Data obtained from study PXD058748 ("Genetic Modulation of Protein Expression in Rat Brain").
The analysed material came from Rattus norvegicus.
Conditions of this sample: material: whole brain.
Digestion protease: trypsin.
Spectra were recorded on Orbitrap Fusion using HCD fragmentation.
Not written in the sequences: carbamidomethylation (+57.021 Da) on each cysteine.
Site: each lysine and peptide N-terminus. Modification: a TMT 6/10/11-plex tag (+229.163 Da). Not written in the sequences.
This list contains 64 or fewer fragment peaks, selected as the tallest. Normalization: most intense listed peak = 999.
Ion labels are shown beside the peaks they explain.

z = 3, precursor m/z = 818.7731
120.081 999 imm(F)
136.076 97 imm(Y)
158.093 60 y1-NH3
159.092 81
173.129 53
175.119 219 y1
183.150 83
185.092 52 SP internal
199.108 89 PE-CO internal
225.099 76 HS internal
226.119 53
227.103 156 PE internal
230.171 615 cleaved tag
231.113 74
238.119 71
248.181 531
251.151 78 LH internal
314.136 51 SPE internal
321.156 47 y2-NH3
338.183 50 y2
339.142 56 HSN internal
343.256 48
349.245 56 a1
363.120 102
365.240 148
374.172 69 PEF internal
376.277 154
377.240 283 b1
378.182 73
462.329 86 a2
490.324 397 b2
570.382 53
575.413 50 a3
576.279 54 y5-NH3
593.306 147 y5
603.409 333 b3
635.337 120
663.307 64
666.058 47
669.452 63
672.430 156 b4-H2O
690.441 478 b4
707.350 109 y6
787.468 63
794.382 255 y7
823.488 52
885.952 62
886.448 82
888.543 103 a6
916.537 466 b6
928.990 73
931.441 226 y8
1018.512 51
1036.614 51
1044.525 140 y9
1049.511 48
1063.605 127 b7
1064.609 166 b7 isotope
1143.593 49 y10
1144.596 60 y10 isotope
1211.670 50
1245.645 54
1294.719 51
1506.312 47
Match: FLISPEFFTVLHSNPSAYR (0.99)
Theoretical neutral mass: 2453.2946 Da | Error: +1.2 ppm | Matched intensity: 72% | Cleavages seen: 14 of 18 | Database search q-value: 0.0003 | Source protein: HECT-type E3 ubiquitin transferase (Hecw2, D4ADD3) | Location: 930-948 | Residues the ladder does not order: P5-E6, F8-T9, P15-A17